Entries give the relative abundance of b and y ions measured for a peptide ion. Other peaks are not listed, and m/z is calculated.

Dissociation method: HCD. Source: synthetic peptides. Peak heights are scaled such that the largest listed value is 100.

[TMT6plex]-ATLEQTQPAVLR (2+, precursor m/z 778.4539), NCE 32
175.119 94 y1
288.203 19 y2
301.207 91 b1
387.271 8 y3
402.255 61 b2
458.309 4 y4
515.339 50 b3
555.361 66 y5
644.382 81 b4
683.420 23 y6
772.440 53 b5
784.468 34 y7
873.488 40 b6
912.526 62 y8
1001.547 100 b7
1041.569 53 y9
1098.599 3 b8
1154.653 40 y10
1169.636 20 b9
1255.700 74 y11
1268.705 22 b10
1381.789 25 b11

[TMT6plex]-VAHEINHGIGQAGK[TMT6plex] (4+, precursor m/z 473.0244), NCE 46
188.642 2 y1²⁺
217.152 2 y2²⁺
269.171 46 b3²⁺
329.239 47 b1
333.692 74 b4²⁺
344.193 11 b7³⁺
363.200 4 b8³⁺
376.276 30 y1
390.234 20 b5²⁺
400.276 100 b2
433.297 91 y2
447.256 48 b6²⁺
504.334 44 y3
515.785 9 b7²⁺
537.335 48 b3
544.296 25 b8²⁺
632.393 3 y4
666.377 54 b4
689.414 8 y5
779.461 14 b5
859.520 1 y7
893.504 23 b6

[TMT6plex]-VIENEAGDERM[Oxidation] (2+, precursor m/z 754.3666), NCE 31
166.053 6 y1
322.154 11 y2
329.239 50 b1
442.323 22 b2
451.197 100 y3
571.365 22 b3
623.245 3 y5
671.844 33 b10²⁺
685.408 10 b4
694.282 12 y6
814.451 23 b5
823.325 2 y7
885.488 10 b6
937.368 6 y8
942.509 4 b7
1057.536 73 b8
1066.411 4 y9
1179.495 7 y10
1186.579 8 b9

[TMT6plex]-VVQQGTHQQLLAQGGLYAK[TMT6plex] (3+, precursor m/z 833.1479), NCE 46
329.239 100 b1
376.276 65 y1
428.307 89 b2
447.313 54 y2
490.280 43 b7²⁺
554.309 62 b8²⁺
556.366 91 b3
610.376 34 y3
618.338 23 b9²⁺
674.880 3 b10²⁺
684.424 54 b4
723.460 7 y4
741.446 75 b5
780.482 8 y5
837.503 18 y6
842.493 96 b6
907.510 1 y15²⁺
965.562 4 y7
979.552 13 b7
1036.599 5 y8
1107.611 2 b8
1149.683 2 y9

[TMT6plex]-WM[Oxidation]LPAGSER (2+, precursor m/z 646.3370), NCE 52
175.119 100 y1
260.130 7 y5²⁺
304.162 18 y2
391.194 6 y3
416.250 60 b1
448.215 10 y4
519.252 4 y5
563.285 13 b2
616.305 23 y6
676.369 2 b3
729.389 7 y7

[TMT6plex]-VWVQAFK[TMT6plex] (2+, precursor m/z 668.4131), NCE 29
329.239 77 b1
376.276 40 y1
515.318 34 b2
523.344 20 y2
594.381 34 y3
614.386 48 b3
722.440 42 y4
742.445 11 b4
813.482 10 b5
821.508 47 y5
960.550 8 b6
1007.588 100 y6